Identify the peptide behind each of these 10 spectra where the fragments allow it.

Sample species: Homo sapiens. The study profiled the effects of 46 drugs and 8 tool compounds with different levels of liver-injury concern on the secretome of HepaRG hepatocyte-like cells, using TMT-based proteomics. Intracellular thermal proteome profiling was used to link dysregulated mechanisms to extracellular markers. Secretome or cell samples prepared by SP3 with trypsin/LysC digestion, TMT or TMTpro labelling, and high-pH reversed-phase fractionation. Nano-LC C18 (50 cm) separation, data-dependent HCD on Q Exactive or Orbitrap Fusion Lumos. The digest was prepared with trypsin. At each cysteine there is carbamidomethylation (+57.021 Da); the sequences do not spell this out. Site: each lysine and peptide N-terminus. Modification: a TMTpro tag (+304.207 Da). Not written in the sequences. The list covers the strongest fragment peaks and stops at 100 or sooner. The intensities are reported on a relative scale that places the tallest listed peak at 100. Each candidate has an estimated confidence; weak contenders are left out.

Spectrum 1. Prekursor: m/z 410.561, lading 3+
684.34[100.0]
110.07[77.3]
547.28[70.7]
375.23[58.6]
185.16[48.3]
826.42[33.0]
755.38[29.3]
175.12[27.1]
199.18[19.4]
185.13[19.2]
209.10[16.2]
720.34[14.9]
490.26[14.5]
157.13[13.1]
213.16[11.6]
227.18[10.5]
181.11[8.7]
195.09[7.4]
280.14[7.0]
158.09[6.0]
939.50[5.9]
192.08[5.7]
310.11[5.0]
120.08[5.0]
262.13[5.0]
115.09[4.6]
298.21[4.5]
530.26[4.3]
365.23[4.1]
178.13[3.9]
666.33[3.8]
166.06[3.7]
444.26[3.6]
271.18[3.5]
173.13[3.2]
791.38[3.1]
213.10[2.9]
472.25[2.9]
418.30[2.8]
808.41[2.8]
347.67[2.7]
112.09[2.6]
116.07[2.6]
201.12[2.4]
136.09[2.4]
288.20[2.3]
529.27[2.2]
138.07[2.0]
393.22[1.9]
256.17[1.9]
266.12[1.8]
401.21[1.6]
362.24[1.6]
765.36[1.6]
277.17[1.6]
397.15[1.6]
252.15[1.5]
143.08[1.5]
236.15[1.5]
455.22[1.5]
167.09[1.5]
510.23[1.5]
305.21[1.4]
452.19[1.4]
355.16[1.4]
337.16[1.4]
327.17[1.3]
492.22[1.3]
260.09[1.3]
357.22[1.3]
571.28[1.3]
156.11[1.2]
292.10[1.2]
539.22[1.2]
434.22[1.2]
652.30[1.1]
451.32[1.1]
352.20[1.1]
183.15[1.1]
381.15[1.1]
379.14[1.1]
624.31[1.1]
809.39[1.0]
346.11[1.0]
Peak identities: none
Sequences that fit: unknown
Measured neutral mass: 1228.661 Da

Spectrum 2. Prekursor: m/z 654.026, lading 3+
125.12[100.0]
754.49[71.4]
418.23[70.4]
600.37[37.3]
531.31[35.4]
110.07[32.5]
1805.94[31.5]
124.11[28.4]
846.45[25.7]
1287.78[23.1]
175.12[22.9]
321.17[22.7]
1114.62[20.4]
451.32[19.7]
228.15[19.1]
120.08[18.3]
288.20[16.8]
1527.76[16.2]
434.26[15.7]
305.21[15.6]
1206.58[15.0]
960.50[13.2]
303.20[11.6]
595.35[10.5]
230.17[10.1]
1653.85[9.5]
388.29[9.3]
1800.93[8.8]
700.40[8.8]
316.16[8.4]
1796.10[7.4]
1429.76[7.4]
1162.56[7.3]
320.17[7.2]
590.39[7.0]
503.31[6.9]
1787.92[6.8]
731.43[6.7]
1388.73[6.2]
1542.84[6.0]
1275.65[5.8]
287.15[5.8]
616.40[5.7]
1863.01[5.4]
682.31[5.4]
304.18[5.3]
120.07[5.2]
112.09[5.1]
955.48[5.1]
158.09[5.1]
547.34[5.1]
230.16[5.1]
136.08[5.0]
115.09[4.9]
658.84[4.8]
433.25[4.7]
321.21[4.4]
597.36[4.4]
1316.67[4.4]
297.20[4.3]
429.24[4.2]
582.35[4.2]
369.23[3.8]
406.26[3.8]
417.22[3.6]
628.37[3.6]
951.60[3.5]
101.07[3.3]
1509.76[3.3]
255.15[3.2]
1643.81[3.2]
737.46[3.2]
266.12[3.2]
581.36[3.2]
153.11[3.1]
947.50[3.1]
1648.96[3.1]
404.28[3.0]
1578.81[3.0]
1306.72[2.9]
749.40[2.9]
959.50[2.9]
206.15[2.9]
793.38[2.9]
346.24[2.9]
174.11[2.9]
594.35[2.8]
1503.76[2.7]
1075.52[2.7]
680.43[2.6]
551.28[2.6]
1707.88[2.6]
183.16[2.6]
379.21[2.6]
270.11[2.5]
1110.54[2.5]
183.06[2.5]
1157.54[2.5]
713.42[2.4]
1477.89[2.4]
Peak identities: none
Sequences that fit: no reliable match
Measured neutral mass: 1959.056 Da

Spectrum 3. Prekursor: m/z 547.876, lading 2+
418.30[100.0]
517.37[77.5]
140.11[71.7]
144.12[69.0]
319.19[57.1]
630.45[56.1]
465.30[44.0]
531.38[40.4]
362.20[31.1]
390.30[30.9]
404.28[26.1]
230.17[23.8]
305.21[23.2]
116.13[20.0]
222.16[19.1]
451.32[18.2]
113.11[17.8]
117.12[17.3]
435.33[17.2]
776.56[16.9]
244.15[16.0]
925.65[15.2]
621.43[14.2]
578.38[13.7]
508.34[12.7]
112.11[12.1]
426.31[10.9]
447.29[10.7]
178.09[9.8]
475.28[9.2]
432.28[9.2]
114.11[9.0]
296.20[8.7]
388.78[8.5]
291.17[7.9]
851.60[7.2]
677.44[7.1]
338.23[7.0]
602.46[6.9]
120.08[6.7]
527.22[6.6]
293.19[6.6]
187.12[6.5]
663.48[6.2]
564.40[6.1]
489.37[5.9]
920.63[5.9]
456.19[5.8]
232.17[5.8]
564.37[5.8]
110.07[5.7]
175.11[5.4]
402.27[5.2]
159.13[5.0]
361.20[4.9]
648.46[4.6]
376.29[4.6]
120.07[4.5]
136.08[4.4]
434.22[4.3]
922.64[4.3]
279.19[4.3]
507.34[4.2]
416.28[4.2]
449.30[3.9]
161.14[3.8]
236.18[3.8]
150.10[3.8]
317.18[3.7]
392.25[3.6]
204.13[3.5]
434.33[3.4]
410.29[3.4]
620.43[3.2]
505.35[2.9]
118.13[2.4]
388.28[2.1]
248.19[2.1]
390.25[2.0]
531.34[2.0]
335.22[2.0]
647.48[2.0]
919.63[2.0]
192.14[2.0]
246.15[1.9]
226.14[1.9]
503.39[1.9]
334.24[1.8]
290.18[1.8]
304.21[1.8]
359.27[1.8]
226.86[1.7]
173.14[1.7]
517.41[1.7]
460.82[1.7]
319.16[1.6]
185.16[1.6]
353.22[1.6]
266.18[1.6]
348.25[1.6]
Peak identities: none
Sequences that fit: no peptide assigned
Measured neutral mass: 1093.737 Da

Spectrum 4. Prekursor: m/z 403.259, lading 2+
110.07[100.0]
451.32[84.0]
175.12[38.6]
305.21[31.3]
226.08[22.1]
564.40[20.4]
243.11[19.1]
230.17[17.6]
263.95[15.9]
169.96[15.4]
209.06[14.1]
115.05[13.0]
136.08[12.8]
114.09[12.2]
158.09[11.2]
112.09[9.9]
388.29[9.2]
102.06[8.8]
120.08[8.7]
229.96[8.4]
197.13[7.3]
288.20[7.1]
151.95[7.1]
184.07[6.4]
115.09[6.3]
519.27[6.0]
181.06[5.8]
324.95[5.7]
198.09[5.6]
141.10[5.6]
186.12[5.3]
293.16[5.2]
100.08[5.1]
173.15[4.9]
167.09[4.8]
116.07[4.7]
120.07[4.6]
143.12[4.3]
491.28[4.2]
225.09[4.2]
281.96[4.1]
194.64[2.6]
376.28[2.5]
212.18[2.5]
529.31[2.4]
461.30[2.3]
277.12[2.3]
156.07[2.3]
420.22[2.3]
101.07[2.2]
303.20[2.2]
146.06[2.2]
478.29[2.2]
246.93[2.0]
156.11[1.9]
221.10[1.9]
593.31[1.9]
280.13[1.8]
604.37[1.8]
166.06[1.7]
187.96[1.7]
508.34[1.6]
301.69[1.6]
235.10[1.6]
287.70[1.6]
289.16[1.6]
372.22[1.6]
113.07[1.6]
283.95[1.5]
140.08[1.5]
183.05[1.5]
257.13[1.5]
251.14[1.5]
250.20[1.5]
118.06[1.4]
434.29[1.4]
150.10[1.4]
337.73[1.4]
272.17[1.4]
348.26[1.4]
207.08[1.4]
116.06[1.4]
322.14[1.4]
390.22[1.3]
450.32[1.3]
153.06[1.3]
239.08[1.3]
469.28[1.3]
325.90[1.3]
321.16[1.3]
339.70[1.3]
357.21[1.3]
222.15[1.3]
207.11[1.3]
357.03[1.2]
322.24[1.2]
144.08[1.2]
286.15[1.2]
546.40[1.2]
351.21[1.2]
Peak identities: none
Sequences that fit: unknown
Measured neutral mass: 804.503 Da

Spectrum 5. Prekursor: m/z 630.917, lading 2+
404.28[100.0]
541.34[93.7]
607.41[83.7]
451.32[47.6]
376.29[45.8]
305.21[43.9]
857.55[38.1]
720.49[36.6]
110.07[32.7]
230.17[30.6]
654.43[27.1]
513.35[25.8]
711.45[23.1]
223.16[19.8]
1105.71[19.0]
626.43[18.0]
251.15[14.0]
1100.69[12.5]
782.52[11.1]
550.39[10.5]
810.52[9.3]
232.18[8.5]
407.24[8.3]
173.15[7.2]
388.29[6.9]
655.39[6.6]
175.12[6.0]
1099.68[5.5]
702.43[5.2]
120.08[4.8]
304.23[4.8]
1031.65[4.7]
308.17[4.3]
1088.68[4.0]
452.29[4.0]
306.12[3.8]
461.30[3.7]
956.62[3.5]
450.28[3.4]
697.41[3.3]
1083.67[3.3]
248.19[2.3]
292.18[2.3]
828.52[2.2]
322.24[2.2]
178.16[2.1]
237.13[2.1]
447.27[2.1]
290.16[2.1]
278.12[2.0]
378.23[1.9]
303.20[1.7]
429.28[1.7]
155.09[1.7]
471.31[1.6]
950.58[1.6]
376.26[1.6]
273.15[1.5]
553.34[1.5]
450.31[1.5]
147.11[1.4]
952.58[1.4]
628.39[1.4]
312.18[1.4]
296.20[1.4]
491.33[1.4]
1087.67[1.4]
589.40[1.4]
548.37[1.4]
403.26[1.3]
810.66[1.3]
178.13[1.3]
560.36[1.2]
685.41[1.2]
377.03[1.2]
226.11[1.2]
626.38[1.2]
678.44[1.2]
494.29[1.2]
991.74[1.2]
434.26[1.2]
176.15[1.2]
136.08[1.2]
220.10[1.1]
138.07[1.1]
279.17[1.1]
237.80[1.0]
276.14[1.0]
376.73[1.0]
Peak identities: none
Sequences that fit: no reliable match
Measured neutral mass: 1259.819 Da

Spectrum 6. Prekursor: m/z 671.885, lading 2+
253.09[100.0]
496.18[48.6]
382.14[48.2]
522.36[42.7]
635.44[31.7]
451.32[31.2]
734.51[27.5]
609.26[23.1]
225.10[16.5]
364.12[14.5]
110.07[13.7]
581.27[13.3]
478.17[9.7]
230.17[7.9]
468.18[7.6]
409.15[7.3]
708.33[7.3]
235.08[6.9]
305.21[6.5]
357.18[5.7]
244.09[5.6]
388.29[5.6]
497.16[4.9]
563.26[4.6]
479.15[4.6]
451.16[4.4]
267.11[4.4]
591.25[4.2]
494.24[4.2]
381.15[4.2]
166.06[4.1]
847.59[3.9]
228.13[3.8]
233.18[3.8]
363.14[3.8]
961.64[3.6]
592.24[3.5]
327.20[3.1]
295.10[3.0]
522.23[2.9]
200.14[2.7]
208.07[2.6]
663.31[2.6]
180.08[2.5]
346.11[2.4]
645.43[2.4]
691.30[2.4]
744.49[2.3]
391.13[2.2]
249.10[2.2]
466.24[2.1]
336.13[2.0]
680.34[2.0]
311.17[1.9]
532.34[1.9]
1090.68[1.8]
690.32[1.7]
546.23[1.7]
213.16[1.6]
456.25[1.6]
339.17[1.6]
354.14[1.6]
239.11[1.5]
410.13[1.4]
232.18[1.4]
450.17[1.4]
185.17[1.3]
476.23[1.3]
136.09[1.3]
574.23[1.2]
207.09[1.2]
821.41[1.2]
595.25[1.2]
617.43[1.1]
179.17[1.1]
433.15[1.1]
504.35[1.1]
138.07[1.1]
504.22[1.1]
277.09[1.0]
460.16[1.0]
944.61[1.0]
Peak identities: none
Sequences that fit: no peptide assigned
Measured neutral mass: 1341.755 Da

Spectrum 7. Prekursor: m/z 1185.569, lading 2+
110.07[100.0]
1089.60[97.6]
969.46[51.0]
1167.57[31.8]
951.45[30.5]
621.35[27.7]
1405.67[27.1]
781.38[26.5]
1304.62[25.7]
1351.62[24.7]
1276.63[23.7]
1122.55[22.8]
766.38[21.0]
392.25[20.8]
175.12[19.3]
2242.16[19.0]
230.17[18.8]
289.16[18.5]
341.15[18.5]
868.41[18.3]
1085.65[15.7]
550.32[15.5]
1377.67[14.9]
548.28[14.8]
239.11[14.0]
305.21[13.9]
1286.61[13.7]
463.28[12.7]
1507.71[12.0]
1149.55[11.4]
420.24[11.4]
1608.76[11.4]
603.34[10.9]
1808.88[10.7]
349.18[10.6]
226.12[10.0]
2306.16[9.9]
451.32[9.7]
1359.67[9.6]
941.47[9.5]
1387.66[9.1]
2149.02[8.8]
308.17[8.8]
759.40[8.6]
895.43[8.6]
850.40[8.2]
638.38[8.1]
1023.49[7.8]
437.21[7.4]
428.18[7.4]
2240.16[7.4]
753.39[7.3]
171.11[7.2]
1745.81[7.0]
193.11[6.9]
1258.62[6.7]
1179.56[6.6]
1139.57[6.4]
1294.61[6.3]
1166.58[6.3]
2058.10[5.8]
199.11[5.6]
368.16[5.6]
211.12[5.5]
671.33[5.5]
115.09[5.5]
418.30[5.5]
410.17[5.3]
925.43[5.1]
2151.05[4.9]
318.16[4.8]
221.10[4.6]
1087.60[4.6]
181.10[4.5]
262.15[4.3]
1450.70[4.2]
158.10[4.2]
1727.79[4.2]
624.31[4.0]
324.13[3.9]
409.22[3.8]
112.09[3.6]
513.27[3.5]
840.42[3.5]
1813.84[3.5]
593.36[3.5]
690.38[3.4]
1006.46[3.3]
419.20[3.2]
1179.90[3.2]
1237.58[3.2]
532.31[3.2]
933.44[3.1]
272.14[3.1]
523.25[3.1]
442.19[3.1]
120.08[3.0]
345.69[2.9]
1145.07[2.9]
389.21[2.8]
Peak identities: none
Sequences that fit: unassigned
Measured neutral mass: 2369.123 Da

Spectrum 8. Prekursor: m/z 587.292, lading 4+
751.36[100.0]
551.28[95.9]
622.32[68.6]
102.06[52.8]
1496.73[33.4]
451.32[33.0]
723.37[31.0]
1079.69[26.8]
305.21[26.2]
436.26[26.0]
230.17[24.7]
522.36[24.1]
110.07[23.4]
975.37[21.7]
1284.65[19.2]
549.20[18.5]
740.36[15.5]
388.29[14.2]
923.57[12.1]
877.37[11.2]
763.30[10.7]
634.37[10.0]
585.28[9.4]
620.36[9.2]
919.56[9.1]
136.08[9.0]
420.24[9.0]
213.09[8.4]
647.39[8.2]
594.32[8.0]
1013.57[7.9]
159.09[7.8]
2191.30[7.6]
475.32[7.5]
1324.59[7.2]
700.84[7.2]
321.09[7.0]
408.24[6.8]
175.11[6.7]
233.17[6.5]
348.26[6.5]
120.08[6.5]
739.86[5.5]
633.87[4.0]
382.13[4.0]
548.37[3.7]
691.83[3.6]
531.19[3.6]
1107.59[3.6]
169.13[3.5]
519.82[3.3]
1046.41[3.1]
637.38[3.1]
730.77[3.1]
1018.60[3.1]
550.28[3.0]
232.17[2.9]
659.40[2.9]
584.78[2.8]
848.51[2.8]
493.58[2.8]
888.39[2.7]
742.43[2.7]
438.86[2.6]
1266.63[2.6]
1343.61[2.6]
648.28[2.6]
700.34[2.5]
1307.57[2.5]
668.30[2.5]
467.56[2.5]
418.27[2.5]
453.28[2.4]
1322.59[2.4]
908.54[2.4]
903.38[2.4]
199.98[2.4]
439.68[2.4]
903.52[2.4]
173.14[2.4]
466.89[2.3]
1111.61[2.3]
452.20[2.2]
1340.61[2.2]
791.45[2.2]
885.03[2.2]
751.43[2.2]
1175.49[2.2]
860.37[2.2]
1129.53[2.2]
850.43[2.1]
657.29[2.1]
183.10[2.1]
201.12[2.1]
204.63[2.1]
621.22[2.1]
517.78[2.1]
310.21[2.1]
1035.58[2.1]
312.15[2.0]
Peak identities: none
Sequences that fit: unidentified
Measured neutral mass: 2345.139 Da

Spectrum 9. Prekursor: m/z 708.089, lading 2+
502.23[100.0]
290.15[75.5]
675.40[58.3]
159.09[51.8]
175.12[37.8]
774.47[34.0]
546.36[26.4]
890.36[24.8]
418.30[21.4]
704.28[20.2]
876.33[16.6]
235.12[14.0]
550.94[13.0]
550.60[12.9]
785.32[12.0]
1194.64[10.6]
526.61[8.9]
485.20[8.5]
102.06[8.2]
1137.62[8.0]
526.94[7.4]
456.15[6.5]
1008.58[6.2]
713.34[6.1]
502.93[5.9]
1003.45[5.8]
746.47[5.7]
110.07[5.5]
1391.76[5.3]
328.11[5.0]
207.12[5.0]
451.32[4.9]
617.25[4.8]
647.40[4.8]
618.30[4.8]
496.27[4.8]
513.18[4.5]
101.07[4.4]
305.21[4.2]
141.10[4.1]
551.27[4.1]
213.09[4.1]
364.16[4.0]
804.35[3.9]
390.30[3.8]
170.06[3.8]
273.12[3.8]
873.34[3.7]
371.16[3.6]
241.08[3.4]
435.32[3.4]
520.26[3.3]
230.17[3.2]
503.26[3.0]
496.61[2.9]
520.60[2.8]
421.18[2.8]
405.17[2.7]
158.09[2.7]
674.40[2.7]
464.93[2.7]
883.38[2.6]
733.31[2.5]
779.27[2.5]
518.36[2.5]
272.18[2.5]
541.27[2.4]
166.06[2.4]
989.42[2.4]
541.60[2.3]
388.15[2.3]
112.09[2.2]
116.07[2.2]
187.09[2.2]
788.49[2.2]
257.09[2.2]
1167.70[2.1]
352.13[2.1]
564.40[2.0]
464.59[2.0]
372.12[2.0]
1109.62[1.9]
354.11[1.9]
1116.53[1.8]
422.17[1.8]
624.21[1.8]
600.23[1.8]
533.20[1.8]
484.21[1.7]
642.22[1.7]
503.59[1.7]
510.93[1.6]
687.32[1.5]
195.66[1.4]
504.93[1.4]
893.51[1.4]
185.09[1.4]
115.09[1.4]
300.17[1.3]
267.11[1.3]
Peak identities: none
Sequences that fit: unassigned
Measured neutral mass: 1414.163 Da

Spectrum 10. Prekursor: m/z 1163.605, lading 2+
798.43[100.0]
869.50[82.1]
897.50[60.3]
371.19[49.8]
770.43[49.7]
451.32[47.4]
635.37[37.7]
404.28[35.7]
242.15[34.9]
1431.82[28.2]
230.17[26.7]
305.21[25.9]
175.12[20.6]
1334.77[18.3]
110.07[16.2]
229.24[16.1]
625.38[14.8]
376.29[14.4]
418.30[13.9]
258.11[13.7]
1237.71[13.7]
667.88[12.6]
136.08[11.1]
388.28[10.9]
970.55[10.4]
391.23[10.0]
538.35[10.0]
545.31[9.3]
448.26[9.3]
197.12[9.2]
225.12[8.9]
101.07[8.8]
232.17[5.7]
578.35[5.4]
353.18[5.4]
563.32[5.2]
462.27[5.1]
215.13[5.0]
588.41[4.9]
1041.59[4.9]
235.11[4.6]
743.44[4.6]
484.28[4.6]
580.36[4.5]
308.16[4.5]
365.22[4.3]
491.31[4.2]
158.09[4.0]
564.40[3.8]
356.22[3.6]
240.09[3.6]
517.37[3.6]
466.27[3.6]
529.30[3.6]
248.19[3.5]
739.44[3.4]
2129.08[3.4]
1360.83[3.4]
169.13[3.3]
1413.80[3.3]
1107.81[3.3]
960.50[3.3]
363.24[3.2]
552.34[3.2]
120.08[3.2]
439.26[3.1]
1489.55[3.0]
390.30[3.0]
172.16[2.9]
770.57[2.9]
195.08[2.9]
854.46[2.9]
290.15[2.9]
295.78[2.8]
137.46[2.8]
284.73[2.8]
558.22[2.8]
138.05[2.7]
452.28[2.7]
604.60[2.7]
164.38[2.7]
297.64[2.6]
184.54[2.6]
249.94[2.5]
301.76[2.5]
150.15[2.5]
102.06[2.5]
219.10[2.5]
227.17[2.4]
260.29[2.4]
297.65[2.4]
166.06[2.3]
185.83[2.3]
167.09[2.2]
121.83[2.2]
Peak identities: none
Sequences that fit: no reliable match
Measured neutral mass: 2325.195 Da